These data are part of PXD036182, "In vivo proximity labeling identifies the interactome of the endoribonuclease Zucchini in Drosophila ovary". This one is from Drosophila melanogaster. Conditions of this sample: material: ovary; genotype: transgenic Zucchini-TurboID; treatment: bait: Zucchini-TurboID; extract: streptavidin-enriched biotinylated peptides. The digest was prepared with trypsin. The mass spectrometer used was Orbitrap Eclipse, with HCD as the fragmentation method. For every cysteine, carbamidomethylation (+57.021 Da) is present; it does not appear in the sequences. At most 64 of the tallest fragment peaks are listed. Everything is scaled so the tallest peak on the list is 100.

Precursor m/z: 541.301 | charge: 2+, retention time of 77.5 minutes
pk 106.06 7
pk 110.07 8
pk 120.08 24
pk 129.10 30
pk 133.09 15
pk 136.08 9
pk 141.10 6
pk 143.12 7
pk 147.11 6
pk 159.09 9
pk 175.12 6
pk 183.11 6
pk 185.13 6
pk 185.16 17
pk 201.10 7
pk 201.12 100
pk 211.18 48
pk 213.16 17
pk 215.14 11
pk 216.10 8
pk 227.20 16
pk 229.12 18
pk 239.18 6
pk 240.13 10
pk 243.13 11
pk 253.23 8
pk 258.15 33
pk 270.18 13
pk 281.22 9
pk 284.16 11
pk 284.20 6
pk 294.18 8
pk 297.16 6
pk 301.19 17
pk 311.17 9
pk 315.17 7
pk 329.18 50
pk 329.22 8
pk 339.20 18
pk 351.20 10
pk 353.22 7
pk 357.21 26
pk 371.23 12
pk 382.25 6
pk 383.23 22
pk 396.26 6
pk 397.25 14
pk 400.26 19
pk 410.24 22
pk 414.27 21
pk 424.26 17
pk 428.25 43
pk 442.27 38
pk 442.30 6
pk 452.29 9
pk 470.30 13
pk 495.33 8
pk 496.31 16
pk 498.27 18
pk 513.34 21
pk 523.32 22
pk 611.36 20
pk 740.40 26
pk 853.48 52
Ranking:
  DILEIFGFK | near certain, 99%
PTMs: none
Elemental formula: C53H80N10O14
Theoretical neutral mass: 1080.5855 Da
Cleavages seen: 7 of 8
Neutral mass: 1080.587 Da
Order not fixed by the main ion series: D1-I2
Matched peaks: 120.08 -> Imm-F | 129.10 -> y1-18 | 147.11 -> y1 | 201.12 -> a2 | 229.12 -> b2 | 294.18 -> y2 | 351.20 -> y3 | 498.27 -> y4 | 611.36 -> y5 | 740.40 -> y6 | 853.48 -> y7